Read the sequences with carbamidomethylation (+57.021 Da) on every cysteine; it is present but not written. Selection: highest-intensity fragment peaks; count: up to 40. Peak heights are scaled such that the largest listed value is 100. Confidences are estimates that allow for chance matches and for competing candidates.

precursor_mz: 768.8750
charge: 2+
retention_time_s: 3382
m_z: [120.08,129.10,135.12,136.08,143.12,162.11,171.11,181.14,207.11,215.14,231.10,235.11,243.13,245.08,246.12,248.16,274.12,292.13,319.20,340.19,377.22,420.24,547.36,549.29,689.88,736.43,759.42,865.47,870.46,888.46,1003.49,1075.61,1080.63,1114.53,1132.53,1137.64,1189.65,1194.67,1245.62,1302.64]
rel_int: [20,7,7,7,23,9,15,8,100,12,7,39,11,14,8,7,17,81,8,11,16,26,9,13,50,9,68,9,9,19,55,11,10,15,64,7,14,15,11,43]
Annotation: 248.16 y_2, 319.20 y_3, 420.24 y_4, 549.29 y_5, 759.42 y_7, 888.46 y_8, 1003.49 y_9, 1132.53 y_10, 1245.62 y_11, 1302.64 y_12, 235.11 b_2, 292.13 b_3, 129.10 y_1-18, 1114.53 y_10-18, 274.12 b_3-18, 207.11 a_2, 143.12 int. GL-28, 171.11 int. GL, 215.14 int. LE-28, 231.10 int. ET, 243.13 int. LE, 245.08 int. ED, 340.19 int. EPL, 120.08 F immonium
What it could be:
  SFGLEDEPLETATK: secure, 99%
PTMs: none
Calculated mass: 1535.7355 Da
Precursor error: -0.0 ppm
Protein: Erlin-2 (ERLIN2, O94905)
Residues: 324-337
Species: Homo sapiens
Order not shown by the fragments: S1-F2, P8-L9, T13-K14

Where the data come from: Sample origin: Homo sapiens. Experimental condition: strain: HCA2-hTert; material: primary fibroblasts; genotype: ATG7 knockout; treatment: heavy SILAC labeling (13C6 Arg, 13C6 Lys); time: 6 days of labeling; medium: SILAC MEM with 15% dialyzed FBS; setting: confluent quiescent culture. The technique used to fragment the peptides was HCD.